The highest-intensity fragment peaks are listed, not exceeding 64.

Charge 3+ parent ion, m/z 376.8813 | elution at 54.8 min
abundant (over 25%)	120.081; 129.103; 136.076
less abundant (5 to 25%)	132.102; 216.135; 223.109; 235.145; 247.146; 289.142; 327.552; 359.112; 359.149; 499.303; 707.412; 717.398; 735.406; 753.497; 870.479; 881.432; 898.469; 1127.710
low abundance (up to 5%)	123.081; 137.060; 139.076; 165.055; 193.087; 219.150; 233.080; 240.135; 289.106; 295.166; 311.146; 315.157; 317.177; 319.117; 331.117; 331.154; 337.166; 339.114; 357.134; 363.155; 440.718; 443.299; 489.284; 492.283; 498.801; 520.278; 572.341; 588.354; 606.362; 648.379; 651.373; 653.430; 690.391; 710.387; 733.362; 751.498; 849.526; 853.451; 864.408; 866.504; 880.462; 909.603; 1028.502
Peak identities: 132.102 y1 | 136.076 imm. Y | 235.145 a2 | 295.166 y2 | 443.299 internal-SKKV | 520.278 internal-KVEY | 588.354 b5-H2O | 606.362 b5 | 651.373 y5 | 866.504 y7
Matches:
#1 VYSKKVEYL 98%
PTMs: none
Elemental formula: C54H85N11O15
Theoretical neutral mass: 1127.6227 Da
Precursor mass error: -0.5 ppm
Backbone bonds with an ion: 5 of 8
Taxon: Homo sapiens
Stretches of unproven order: V1-Y2, S3-K4, V6-E7

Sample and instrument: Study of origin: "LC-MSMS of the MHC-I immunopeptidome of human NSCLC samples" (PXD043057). Material from Homo sapiens was analysed. Experimental condition: material: lung tumor tissue; clinical group: non-small cell lung carcinoma; extract: MHC class I immunoprecipitation (W6/32), eluted peptides. These are peptides measured without any protease digest. These spectra were measured on orbitrap.